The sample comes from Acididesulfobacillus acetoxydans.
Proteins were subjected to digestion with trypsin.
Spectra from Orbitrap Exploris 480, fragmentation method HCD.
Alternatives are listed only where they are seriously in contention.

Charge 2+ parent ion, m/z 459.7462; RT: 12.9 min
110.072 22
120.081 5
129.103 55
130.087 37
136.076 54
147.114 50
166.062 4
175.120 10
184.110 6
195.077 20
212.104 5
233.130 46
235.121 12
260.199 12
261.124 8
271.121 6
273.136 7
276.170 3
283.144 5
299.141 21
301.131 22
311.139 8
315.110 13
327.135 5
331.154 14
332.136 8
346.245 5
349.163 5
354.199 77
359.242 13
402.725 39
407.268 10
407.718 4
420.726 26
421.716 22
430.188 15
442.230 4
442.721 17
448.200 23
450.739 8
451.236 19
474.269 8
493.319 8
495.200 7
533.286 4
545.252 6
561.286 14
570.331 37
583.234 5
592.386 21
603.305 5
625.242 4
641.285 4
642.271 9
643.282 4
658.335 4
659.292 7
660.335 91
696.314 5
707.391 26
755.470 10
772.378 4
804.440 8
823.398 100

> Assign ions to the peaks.
110.072: imm. H | 120.081: imm. F | 129.103: y1-H2O+ | 130.087: y1-NH3+ | 136.076: imm. Y | 147.114: y1+ | 184.110: a2+ | 195.077: b2-NH3+ | 212.104: b2+ | 235.121: int. PH | 260.199: y2+ | 273.136: int. HY-CO | 283.144: int. YF-CO | 301.131: int. HY | 311.139: int. YF | 331.154: b3-H2O+ | 332.136: b3-NH3+ | 349.163: b3+ | 354.199: y5++ | 402.725: y6++ | 407.268: y3+ | 448.200: int. HYF | 450.739: parent-H2O++ | 451.236: parent-NH3++ | 495.200: b4-NH3+ | 545.252: int. PHYF | 561.286: int. HYFL | 570.331: y4+ | 641.285: b5-H2O+ | 642.271: b5-NH3+ | 658.335: int. PHYFL | 659.292: b5+ | 707.391: y5+ | 772.378: b6+ | 804.440: y6+

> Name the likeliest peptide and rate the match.
NPHYFLK
Reliability: high
Likely interfering peptide: PYGEDALR/2 at m/z 460.73, with 175.120: y1+ | 261.124: b2+ | 359.242: y3+ | 474.269: y4+ | 660.335: y6+ | 823.398: y7+